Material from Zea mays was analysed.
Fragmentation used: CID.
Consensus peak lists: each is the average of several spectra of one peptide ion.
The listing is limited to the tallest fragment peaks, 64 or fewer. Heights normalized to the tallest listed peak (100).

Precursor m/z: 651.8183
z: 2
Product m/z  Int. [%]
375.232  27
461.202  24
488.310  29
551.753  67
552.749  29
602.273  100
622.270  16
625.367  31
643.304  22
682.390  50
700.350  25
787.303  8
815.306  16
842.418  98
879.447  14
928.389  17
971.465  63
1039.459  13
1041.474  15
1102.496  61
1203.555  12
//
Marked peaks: 375.23 -> y3; 488.31 -> y4; 625.37 -> y5; 682.39 -> y6; 842.42 -> y7; 971.47 -> y8; 1102.50 -> y9; 551.75 -> y9^2; 1203.56 -> y10; 602.27 -> y10^2; 461.20 -> b4; 815.31 -> b7; 928.39 -> b8; 1041.47 -> b9; 787.30 -> a7; 643.30 -> precursor-NH3^2
Top hit: VTMEC[+57.0215]GHLLSR (confidence 0.99)
Chemical formula: C53H91N17O17S2; Calculated mass: 1301.6220 Da; Share of listed intensity explained: 87%; Bond coverage: 9 of 10; Order taken from the database: S10-R11